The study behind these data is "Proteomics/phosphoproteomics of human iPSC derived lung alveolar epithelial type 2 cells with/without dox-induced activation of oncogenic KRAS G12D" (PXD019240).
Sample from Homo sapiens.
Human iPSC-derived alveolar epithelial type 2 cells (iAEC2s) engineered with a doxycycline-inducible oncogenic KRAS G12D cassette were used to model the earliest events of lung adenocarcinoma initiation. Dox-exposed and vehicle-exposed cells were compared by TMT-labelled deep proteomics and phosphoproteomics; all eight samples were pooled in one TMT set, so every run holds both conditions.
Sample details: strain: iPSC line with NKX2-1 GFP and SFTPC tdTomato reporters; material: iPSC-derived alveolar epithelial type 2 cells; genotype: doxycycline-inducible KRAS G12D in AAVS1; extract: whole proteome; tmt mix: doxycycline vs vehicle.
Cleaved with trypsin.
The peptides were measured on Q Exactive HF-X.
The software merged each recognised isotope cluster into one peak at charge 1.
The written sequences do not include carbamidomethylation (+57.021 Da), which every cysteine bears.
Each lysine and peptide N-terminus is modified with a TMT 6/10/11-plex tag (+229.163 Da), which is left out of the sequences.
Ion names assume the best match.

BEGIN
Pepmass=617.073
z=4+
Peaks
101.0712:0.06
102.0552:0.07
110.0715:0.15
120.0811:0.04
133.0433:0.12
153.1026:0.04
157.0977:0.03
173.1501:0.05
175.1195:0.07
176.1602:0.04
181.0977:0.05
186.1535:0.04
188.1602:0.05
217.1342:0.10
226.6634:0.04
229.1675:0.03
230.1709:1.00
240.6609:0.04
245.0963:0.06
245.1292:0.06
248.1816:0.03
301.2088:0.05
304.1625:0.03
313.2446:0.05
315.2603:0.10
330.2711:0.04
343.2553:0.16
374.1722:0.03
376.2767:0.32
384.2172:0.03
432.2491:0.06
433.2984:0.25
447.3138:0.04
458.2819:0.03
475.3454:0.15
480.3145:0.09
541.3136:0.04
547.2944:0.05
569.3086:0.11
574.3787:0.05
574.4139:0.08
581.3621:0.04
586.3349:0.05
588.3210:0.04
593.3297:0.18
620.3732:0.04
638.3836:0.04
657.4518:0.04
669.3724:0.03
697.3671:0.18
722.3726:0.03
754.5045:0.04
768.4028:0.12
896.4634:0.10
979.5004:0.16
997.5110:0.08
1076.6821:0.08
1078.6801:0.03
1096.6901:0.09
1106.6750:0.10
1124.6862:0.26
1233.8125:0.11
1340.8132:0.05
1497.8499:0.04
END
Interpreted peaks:
376.2767	y1
433.2984	y2
593.3297	y3
722.3726	y4
343.2553	b1
480.3145	b2
240.6609	b2++
581.3621	b3
638.3836	b4
384.2172	b5++
1124.6862	b6
620.3732	b4-H2O
1106.6750	b6-H2O
315.2603	a1
1096.6901	a6
101.0712	imm(Q)
102.0552	imm(E)
110.0715	imm(H)
133.0433	imm(C(cam))
230.1709	cleaved tag
Interpretation: IHTGEKPYQCAECGK
Estimated probability: 90%
Modified residues: only the fixed ones; Formula: C98[13C]12H176N25[15N]3O31S2; Explained intensity: 54%; Observed mass: 2464.263 Da; Residues the ladder does not order: P7-A11